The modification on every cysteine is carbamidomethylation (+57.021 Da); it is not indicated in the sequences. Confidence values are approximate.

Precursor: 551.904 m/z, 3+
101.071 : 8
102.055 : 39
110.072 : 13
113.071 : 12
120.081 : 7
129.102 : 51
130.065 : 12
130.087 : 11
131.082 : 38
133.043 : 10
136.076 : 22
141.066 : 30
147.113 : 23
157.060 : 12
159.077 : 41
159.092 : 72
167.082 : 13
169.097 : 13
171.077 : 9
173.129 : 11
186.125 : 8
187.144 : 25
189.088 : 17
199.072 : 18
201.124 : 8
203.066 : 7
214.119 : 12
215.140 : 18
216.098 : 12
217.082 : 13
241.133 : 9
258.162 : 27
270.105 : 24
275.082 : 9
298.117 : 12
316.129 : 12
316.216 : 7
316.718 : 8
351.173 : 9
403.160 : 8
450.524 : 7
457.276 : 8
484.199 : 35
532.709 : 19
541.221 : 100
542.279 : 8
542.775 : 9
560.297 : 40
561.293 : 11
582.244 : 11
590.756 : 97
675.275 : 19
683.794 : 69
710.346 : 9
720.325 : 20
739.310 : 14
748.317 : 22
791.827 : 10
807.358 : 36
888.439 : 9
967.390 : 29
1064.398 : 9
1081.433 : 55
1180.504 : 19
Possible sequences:
1. ASEWVNCSCPRCK, 0.99
Molecular formula: C66H104N22O22S3; Share of listed intensity explained: 76%; Bonds covered: 10 of 12; Protein: Leucine--tRNA ligase, mitochondrial (LARS2, Q15031); Protein positions: 498-510; Species: Homo sapiens; Stretches of unproven order: P10-C12
Explained peaks:
y_1: 147.113
y_4: 560.297
y_5: 720.325
y_6: 807.358
y_7: 967.390
y_7++: 484.199
y_8: 1081.433
y_8++: 541.221
y_9: 1180.504
y_9++: 590.756
y_10++: 683.794
y_11++: 748.317
y_12++: 791.827
b_2: 159.077
y_1-H2O: 129.102
y_1-NH3: 130.087
y_8-NH3: 1064.398
y_8-NH3++: 532.709
y_9-NH3++: 582.244
y_10-NH3++: 675.275
y_11-H2O++: 739.310
b_2-H2O: 141.066
b_3-H2O: 270.105
a_2: 131.082
int VN-CO: 186.125
int SE-CO: 189.088
int SE-H2O: 199.072
int VN: 214.119
int SE: 217.082
int NC: 275.082
int EW-H2O: 298.117
int EW: 316.129
int SEW: 403.160
E immonium: 102.055
C(cam) immonium: 133.043
W immonium: 159.092

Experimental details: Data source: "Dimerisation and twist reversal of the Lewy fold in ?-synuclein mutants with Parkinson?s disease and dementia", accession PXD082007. organism=Homo sapiens. Conditions of this sample: material: brain; extract: sarkosyl-insoluble fraction; method: label-free LC-MS/MS, Q Exactive Plus. Digested with trypsin. Fragmented using HCD.